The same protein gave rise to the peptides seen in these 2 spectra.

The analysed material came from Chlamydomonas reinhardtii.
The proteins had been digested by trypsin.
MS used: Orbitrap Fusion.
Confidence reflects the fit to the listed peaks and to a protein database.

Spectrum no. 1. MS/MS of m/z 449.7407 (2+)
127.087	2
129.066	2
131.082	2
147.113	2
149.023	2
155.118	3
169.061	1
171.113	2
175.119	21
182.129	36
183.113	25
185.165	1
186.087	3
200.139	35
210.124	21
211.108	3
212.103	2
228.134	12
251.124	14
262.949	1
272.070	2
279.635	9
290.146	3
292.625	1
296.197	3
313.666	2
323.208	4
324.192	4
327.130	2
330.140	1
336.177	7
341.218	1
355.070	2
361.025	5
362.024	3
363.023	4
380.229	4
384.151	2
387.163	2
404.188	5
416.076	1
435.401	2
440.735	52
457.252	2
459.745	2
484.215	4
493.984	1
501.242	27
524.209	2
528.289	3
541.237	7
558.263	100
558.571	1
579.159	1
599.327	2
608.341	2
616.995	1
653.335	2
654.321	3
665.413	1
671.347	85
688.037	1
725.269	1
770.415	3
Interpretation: QVIGPNDR
Probability correct: 0.99
Assigned peaks:
171.113 int IG
175.119 y1
200.139 a2
210.124 b2-18
211.108 b2-17
212.103 int PN
228.134 b2
251.124 y4^2
279.635 y5^2
290.146 y2
323.208 b3-18
324.192 b3-17
327.130 int PND
336.177 y6^2
341.218 b3
380.229 b4-18
384.151 int GPND
387.163 y3-17
404.188 y3
440.735 p-18^2
484.215 y4-17
501.242 y4
541.237 y5-17
558.263 y5
653.335 y6-18
654.321 y6-17
671.347 y6
770.415 y7

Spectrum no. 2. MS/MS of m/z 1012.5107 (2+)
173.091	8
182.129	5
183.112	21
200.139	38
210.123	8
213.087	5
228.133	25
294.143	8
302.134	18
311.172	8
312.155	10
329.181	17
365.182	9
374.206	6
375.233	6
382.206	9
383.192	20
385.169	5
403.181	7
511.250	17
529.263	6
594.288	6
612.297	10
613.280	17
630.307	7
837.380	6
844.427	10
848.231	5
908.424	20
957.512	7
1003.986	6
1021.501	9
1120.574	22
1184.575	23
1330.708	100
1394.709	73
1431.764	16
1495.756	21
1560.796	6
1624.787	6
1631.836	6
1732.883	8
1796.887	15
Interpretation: QVTAETPIYLANSM(+15.99)NSLR
Probability correct: 0.99
Assigned peaks:
173.091 int TA
200.139 a2
210.123 b2-18
228.133 b2
302.134 int TAE
311.172 b3-18
312.155 b3-17
329.181 b3
374.206 int PIY
375.233 y3
382.206 b4-18
383.192 b4-17
403.181 int TAET
511.250 y9^2
529.263 b5
612.297 b6-18
613.280 b6-17
630.307 b6
837.380 y7
844.427 y8-64
908.424 y8
957.512 y9-64
1003.986 p-17^2
1021.501 y9
1120.574 y10-64
1184.575 y10
1330.708 y12-64
1394.709 y12
1431.764 y13-64
1495.756 y13
1560.796 y14-64
1624.787 y14
1631.836 y15-64
1732.883 y16-64
1796.887 y16

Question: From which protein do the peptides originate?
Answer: threonine synthase (CHLRE_10g451900v5, A8HZZ1).

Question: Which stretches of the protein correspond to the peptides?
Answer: QVTAETPIYLANSMNSLR (260-277), QVIGPNDR (436-443).

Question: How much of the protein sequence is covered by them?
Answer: 5%, that is 26 of 498 residues.